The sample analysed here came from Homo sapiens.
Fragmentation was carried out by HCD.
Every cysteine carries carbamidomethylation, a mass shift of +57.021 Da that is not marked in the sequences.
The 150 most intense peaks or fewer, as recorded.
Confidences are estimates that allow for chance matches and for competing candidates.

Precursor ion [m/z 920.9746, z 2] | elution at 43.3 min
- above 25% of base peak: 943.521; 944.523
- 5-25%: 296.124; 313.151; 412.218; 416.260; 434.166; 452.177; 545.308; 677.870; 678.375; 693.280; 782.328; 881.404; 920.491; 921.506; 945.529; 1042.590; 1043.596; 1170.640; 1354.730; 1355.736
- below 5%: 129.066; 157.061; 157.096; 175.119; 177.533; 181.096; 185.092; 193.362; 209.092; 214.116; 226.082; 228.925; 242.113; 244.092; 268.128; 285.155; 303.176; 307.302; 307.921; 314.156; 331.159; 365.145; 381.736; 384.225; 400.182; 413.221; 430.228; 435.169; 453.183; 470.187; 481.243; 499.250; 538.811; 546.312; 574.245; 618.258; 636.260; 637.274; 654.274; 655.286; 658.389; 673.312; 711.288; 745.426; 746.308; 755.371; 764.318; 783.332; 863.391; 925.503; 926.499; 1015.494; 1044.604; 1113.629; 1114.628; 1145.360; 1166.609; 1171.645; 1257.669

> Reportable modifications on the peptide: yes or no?
The answer is no.

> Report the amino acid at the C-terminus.
R (arginine).

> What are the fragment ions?
y1 at 175.119, y2 at 303.176, y3 at 416.260, y4 at 545.308, y5 at 658.389, y6 at 745.426, y8 at 943.521, y9 at 1042.590, y10 at 1113.629, y11 at 1170.640, y12 at 1257.669, y13 at 1354.730, y13^2 at 677.870, b3 at 313.151, b4 at 400.182, y8-H2O at 925.503, b2-NH3 at 209.092, b3-NH3 at 296.124, b5-NH3 at 470.187, b7-NH3 at 654.274, b8-NH3 at 711.288, b9-NH3 at 782.328, b10-NH3 at 881.404, a3 at 285.155, internal GA at 129.066, internal PS-CO at 157.096, internal PS at 185.092, internal PSG at 242.113, internal PSGAV at 412.218, b3 isotope at 314.156, internal PSGAV isotope at 413.221, y4 isotope at 546.312, y13^2 isotope at 678.375, b9-NH3 isotope at 783.332, y8-H2O isotope at 926.499, y8 isotope at 944.523, y8 2nd isotope at 945.529, y9 isotope at 1043.596, y9 2nd isotope at 1044.604, y10 isotope at 1114.628, y11 isotope at 1171.645, y13 isotope at 1355.736

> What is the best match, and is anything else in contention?
QPSSSPSGAVPTSLELQR
Estimated probability: 0.99

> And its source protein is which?
Tectonic-3 (TCTN3, Q6NUS6), residues 23 to 40.

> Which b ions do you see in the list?
b3 and b4.

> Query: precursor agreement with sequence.
theoretical_mz=920.9736; error=+1.1 ppm.